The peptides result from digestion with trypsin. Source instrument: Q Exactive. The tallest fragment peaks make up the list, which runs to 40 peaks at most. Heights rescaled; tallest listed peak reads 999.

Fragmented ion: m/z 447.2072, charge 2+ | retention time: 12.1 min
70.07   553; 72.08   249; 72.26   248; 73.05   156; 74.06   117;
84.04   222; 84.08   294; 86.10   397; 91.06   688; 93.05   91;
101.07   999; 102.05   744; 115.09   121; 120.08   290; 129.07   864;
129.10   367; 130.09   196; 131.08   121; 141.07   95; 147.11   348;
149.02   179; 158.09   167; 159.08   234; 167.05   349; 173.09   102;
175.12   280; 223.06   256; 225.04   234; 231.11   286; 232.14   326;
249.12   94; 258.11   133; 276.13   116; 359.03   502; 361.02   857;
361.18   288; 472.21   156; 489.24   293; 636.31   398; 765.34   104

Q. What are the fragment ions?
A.
y1+	175.12
y2+	232.14
y3+	361.18
y4+	489.24
y5+	636.31
b2+	129.07
b3+	258.11
y1-NH3+	158.09
y4-NH3+	472.21
a2+	101.07
imm(E-H2O)	84.04
imm(E)	102.05
imm(F)	120.08

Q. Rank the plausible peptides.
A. GAEFQEGR
ID confidence: confident

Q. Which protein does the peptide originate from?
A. DUF5667 domain-containing protein (NITMOv2_1023, A0A0K2G948), residues 206 to 213.

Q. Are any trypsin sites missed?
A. There are none.